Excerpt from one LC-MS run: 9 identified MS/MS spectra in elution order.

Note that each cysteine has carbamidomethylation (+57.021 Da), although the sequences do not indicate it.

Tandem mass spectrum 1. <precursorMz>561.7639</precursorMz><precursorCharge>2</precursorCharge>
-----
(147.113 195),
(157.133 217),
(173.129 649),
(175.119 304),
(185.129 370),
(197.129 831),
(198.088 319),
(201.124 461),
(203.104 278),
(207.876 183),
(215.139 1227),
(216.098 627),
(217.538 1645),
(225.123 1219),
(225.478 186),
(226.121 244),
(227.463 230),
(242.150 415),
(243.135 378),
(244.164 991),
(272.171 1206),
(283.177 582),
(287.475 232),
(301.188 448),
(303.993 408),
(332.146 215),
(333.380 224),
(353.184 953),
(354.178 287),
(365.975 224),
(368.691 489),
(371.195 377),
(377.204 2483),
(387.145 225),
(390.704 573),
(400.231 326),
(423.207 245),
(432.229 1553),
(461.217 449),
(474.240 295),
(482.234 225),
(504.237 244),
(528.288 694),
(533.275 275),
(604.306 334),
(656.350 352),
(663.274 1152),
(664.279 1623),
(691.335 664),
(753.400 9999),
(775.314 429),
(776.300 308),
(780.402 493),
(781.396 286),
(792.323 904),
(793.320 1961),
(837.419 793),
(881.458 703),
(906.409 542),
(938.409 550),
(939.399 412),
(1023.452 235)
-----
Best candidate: LASCSADGSVR
Conf.: fairly high, 90%
Molecular formula: C43H75N15O18S | Share of listed intensity explained: 9% | Bonds covered: 5 of 10 | Source protein: Striatin-4 (STRN4, A0A3Q1NM68) | Order not shown by the fragments: L1-A2, S3-C4, D7-V10
Assignments: a2 = 157.13, y1 = 175.12, b2 = 185.13, a3 = 244.16, y4-H2O = 400.23, y5 = 533.28, y6 = 604.31, y7 = 691.34, y9 = 938.41

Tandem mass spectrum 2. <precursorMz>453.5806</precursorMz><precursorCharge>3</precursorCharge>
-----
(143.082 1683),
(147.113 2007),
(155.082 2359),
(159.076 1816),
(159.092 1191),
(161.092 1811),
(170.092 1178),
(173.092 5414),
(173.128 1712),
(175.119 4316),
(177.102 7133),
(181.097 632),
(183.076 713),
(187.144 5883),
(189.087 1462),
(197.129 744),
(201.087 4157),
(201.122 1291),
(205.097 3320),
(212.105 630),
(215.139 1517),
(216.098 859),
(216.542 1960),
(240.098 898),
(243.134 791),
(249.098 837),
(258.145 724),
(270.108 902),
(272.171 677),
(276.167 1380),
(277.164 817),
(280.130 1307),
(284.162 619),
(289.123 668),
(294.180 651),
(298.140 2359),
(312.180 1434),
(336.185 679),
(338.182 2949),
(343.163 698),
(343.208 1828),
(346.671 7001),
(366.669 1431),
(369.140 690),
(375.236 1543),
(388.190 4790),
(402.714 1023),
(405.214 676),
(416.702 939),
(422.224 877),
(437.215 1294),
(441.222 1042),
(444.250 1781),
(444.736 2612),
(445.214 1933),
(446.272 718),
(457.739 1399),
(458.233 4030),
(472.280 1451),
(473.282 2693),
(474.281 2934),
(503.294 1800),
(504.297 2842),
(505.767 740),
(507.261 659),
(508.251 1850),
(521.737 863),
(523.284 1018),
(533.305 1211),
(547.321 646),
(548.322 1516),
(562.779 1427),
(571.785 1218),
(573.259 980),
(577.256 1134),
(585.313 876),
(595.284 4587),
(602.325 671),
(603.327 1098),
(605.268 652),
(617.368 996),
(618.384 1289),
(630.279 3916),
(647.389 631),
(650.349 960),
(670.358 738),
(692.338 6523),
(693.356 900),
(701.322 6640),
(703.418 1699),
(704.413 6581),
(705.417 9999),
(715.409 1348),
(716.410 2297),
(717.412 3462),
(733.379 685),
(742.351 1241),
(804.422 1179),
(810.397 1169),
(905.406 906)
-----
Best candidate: EALLQASQDQKK
Conf.: fairly high, 90%
Molecular formula: C57H99N17O21 | Share of listed intensity explained: 11% | Bonds covered: 5 of 11 | Source protein: Moesin (MSN, Q2HJ49) | Order not shown by the fragments: E1-A2, L4-Q5, S7-K11
Assignments: y1 = 147.11, a2 = 173.09, b2-H2O = 183.08, b2 = 201.09, y7++ = 402.71, y8-H2O++ = 457.74, y8-NH3++ = 458.23, y9++ = 523.28, y6 = 733.38, y7 = 804.42

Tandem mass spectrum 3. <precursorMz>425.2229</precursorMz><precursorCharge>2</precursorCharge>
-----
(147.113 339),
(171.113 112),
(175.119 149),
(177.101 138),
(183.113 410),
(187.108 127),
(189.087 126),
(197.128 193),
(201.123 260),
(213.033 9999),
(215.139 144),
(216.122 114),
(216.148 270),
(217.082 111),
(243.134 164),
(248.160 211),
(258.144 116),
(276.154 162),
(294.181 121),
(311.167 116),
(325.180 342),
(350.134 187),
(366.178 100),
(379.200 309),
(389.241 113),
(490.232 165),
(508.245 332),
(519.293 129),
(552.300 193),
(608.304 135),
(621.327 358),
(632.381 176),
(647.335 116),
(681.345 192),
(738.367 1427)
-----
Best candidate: EVLEMTK
Conf.: fairly high, 90%
Molecular formula: C36H64N8O13S | Share of listed intensity explained: 12% | Bonds covered: 5 of 6 | Source protein: Corticoliberin (CRH, Q95MI6) | Order not shown by the fragments: E1-V2
Assignments: y1 = 147.11, a2 = 201.12, y2 = 248.16, y5++ = 311.17, y3 = 379.20, y4-H2O = 490.23, y4 = 508.25, y5 = 621.33

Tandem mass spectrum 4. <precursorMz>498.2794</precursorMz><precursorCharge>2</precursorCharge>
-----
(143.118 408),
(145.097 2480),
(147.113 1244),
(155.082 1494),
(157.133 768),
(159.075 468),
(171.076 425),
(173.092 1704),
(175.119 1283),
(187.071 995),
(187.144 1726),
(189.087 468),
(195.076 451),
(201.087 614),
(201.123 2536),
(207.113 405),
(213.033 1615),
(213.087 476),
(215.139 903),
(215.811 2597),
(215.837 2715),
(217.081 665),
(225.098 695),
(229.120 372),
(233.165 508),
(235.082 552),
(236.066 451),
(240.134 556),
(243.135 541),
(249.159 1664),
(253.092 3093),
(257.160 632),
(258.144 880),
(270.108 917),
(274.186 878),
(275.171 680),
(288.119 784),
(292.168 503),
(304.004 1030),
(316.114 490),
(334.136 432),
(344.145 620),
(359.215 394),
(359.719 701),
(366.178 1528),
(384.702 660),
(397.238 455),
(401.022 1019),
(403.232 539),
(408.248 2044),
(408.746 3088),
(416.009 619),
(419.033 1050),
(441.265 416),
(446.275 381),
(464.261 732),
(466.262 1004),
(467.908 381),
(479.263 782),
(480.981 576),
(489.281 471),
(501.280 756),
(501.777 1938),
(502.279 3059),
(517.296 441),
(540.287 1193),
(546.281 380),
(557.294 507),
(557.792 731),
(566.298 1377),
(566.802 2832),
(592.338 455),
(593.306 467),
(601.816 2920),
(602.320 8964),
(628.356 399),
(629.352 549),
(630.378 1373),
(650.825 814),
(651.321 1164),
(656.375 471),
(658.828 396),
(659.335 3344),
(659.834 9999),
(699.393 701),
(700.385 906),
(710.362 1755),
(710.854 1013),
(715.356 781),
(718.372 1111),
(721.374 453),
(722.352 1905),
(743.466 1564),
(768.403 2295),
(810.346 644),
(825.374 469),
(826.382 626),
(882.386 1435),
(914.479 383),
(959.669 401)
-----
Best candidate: DHLLLEQK
Conf.: fairly high, 90%
Molecular formula: C44H74N12O14 | Share of listed intensity explained: 12% | Bonds covered: 6 of 7 | Source protein: TSC complex subunit 1 (TSC1, A0AAA9SWW0) | Order not shown by the fragments: D1-H2
Assignments: y1 = 147.11, a2 = 225.10, b2-H2O = 235.08, b4++ = 240.13, b2 = 253.09, y2-H2O = 257.16, y2-NH3 = 258.14, y2 = 275.17, b3 = 366.18, b4 = 479.26, precursor-H2O++ = 489.28, y4 = 517.30, b5 = 592.34, y5 = 630.38, y6 = 743.47
Apparently also in the isolation window: DIDIHEVR (2+, m/z 498.76): y1 = 175.12, b2 = 229.12, y2 = 274.19, b3 = 344.15, y3 = 403.23, y4 = 540.29, y6 = 768.40

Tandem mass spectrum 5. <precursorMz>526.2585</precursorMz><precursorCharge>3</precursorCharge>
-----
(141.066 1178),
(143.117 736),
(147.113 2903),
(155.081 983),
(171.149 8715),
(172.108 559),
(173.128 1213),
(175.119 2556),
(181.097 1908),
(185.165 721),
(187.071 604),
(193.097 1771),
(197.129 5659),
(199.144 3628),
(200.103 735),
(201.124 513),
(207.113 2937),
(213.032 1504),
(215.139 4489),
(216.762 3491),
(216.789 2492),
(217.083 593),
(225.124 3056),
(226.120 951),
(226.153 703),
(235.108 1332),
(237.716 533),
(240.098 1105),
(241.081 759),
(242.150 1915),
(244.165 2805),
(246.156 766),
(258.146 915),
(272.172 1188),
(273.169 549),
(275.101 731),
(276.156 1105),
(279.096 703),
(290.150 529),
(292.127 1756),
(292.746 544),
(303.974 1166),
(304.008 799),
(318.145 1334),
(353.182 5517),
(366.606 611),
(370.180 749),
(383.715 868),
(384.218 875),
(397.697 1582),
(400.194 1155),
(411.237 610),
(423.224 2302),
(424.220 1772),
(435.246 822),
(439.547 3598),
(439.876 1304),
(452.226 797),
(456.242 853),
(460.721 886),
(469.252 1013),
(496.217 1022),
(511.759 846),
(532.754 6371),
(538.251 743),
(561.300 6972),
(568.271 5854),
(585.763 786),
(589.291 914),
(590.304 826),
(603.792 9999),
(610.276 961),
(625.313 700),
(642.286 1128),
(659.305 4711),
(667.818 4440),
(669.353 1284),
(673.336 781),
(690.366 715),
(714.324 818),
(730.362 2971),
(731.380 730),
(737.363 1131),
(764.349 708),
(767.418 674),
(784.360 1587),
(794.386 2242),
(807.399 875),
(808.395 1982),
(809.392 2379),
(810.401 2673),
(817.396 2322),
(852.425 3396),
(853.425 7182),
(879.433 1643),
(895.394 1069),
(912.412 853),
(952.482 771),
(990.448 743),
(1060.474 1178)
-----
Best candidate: ELQAAGRSPEDFEK
Conf.: high, 99%
Molecular formula: C67H105N19O25 | Share of listed intensity explained: 30% | Bonds covered: 9 of 13 | Source protein: Glucose-6-phosphate isomerase (GPI, Q3ZBD7) | Order not shown by the fragments: E1-L2, G6-S8, P9-E10
Assignments: y1 = 147.11, int AAG = 200.10, a2 = 215.14, b2-H2O = 225.12, y2-H2O = 258.15, y2 = 276.16, b3-H2O = 353.18, y3 = 423.22, b4-H2O = 424.22, y9++ = 532.75, y4 = 538.25, y10++ = 568.27, y11++ = 603.79, y12-NH3++ = 659.31, y12++ = 667.82, y6 = 764.35, y8-NH3 = 990.45

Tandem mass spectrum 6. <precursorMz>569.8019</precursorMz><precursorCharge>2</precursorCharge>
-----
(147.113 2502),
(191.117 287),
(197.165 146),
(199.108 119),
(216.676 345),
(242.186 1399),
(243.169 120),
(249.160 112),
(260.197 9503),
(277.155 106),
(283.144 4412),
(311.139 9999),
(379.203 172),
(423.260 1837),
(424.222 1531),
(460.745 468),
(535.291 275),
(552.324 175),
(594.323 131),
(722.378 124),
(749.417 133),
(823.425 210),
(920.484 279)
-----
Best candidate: AFPTQTAGAFK
Conf.: fairly high, 90%
Molecular formula: C53H79N13O15 | Share of listed intensity explained: 12% | Bonds covered: 5 of 10 | Source protein: BAR/IMD domain-containing adapter protein 2 (BAIAP2, Q5EAD0) | Order not shown by the fragments: A1-F2, T6-F10
Assignments: y1 = 147.11, a2 = 191.12, y2-NH3 = 277.16, y9++ = 460.75, y6 = 594.32, y7 = 722.38, y8 = 823.43, y9 = 920.48

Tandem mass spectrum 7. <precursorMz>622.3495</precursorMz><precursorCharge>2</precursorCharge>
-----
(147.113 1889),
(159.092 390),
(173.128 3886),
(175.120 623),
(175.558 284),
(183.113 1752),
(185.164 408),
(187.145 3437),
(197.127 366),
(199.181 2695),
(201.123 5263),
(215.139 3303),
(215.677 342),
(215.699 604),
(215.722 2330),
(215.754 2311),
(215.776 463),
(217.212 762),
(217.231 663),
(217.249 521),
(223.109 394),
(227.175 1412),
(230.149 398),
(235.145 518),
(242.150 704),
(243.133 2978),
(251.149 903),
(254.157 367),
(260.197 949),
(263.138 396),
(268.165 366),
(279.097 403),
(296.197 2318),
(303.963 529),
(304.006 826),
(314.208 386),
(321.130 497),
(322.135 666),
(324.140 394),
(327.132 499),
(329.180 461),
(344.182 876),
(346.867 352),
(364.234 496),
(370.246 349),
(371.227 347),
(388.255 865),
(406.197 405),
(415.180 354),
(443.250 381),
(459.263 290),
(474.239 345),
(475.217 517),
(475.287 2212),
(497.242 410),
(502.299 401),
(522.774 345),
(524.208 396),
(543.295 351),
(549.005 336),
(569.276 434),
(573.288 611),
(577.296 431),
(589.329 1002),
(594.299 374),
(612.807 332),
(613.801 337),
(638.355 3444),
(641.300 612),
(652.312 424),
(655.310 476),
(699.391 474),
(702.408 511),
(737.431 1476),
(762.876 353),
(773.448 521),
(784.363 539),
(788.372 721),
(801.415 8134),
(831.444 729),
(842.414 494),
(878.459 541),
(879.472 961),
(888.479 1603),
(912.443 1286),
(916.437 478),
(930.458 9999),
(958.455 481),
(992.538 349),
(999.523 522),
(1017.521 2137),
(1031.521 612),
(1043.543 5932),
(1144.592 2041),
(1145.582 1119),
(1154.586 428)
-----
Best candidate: ILEDAISNLQK
Conf.: fairly high, 85%
Other contenders: ILEDAISNQLK [very low, 5%]
Two adjacent residues could be the other way round.
Molecular formula: C54H94N14O19 | Share of listed intensity explained: 13% | Bonds covered: 8 of 10 | Source protein: Nesprin-2 (SYNE2, F1MF78) | Order not shown by the fragments: L9-Q10
Assignments (first sequence): y1 = 147.11, a2 = 199.18, b2 = 227.18, y3-H2O = 370.25, y3-NH3 = 371.23, y3 = 388.26, y4 = 502.30, y5 = 589.33, y6 = 702.41, y7 = 773.45, y8 = 888.48, y9 = 1017.52
Apparently also in the isolation window: VTIEYYSQLK (2+, m/z 622.33): b2 = 201.12, y2 = 260.20, b3 = 314.21, b4 = 443.25, y4 = 475.29, y6 = 801.42, y7 = 930.46, y8 = 1043.54, y9 = 1144.59

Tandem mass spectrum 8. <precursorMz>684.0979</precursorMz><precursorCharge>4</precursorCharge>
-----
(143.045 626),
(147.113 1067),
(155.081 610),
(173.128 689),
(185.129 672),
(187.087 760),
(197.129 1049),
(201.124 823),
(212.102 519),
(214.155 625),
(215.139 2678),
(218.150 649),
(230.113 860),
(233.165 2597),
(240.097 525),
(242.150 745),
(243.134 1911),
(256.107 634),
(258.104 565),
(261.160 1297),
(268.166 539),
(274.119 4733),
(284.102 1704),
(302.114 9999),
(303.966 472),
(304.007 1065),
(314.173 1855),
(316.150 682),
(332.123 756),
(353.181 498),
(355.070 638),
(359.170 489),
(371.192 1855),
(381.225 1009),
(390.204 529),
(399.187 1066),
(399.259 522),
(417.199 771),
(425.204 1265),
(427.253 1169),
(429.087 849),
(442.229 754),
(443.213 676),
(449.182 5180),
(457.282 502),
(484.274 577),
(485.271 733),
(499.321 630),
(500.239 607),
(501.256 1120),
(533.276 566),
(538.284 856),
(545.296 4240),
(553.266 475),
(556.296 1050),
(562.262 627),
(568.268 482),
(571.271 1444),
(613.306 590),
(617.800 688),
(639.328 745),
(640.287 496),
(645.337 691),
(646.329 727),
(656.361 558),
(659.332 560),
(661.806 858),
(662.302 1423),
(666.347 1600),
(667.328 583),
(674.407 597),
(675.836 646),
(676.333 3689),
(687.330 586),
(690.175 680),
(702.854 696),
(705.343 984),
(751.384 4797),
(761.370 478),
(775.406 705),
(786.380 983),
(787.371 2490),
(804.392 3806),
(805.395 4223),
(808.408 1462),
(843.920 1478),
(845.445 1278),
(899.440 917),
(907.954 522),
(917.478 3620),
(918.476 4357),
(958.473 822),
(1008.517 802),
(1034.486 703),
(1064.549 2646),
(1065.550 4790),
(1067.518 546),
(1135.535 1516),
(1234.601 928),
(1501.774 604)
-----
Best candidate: EIFISDITQANPGIVTCLENHPHK
Conf.: high, 99%
Molecular formula: C120H189N33O38S | Share of listed intensity explained: 22% | Bonds covered: 15 of 23 | Source protein: Ubiquitin-like modifier-activating enzyme 6 (UBA6, A4FV03) | Order not shown by the fragments: E1-I2, I4-D6, G13-I14, C17-L18, E19-H21, P22-H23
Assignments: y1 = 147.11, a2 = 215.14, b2 = 243.13, int PGI = 268.17, int ISD = 316.15, y3 = 381.23, b3 = 390.20, int SDIT = 417.20, b4-H2O = 485.27, y13+++ = 501.26, y9++ = 568.27, y10++ = 617.80, y17+++ = 639.33, b6-H2O = 687.33, y12++ = 702.85, b6 = 705.34, y13++ = 751.38, y6 = 761.37, y14++ = 808.41, y15++ = 843.92, y16-NH3++ = 899.44, y16++ = 907.95, y17++ = 958.47, y8 = 1034.49, y9 = 1135.54, y10 = 1234.60, y13 = 1501.77
Apparently also in the isolation window: DWFIQMPTEAK (2+, m/z 683.33): y2 = 218.15, b2 = 302.11, b3 = 449.18, y5 = 545.30, y6 = 676.33, y7 = 804.39, y8 = 917.48, y9 = 1064.55

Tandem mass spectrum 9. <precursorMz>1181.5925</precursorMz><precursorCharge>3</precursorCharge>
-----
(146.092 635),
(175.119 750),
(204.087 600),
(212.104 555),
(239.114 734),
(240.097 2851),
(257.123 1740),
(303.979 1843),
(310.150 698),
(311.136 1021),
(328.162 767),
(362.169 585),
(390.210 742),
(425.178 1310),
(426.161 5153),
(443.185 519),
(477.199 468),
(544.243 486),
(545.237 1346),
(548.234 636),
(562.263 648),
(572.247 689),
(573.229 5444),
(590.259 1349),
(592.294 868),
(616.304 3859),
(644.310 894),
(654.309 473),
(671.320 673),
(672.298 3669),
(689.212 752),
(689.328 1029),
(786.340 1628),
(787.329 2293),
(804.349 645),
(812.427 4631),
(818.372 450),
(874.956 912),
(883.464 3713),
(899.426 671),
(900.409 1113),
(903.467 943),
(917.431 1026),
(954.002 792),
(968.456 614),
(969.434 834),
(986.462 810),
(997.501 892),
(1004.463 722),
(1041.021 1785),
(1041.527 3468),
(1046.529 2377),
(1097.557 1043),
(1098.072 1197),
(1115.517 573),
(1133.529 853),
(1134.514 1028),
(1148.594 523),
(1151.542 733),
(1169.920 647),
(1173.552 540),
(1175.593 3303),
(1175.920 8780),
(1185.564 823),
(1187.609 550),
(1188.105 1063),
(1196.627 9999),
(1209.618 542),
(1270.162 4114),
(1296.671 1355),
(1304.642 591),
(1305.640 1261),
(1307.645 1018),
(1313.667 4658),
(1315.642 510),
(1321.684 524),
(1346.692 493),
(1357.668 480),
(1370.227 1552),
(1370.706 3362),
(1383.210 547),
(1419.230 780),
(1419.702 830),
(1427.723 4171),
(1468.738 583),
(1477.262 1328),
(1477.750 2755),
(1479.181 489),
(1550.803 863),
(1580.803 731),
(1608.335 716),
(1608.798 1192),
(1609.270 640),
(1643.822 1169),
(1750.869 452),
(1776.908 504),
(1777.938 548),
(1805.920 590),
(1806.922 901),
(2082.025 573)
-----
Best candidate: QQADFVDLSFPTISSTGPNGAIIHYAPVPETNR
Conf.: high, 99%
Molecular formula: C158H240N42O51 | Share of listed intensity explained: 79% | Bonds covered: 23 of 32 | Source protein: Xaa-Pro aminopeptidase 1 (XPNPEP1, Q1JPJ2) | Order not shown by the fragments: P11-T12, P18-I22, P27-V28, P29-E30, T31-N32
Assignments: y1 = 175.12, int PN = 212.10, b2-H2O = 239.11, b2-NH3 = 240.10, b2 = 257.12, b3-H2O = 310.15, b3-NH3 = 311.14, b3 = 328.16, int DFV = 362.17, y3 = 390.21, b4-H2O = 425.18, b4-NH3 = 426.16, b4 = 443.19, int DFVD = 477.20, a5 = 562.26, b5-H2O = 572.25, b5-NH3 = 573.23, b5 = 590.26, y10++ = 592.29, y5 = 616.30, b6-H2O = 671.32, b6-NH3 = 672.30, b6 = 689.33, b7-H2O = 786.34, b7-NH3 = 787.33, b7 = 804.35, y7 = 812.43, y16++ = 874.96, y8 = 883.46, b8-H2O = 899.43, b8-NH3 = 900.41, y17++ = 903.47, b8 = 917.43, y18++ = 954.00, b9-H2O = 986.46, y19++ = 997.50, b9 = 1004.46, y20++ = 1041.02, y20++ M+1 = 1041.53, y9 = 1046.53, y21++ = 1097.56, b10-H2O = 1133.53, b10-NH3 = 1134.51, b10 = 1151.54, precursor-H2O+++ = 1175.59, precursor-NH3+++ = 1175.92, y23-H2O++ = 1187.61, y23-NH3++ = 1188.11, y23++ = 1196.63, y24++ = 1270.16, y11 = 1296.67, y25-H2O++ = 1304.64, y25++ = 1313.67, b26-NH3++ = 1357.67, y26++ = 1370.23, y27-NH3++ = 1419.23, y27++ = 1427.72, y28-NH3++ = 1468.74, y28++ = 1477.26, y29++ = 1550.80, y30++ = 1608.34, y31++ = 1643.82, y17 = 1805.92, y17 M+1 = 1806.92

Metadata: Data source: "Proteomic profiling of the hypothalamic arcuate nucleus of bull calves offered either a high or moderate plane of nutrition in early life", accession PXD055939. The sample was sourced from Bos taurus. Experimental condition: material: hypothalamic arcuate nucleus. The digestion used trypsin. The fragmentation method was HCD, and the measurements were made on Q Exactive HF.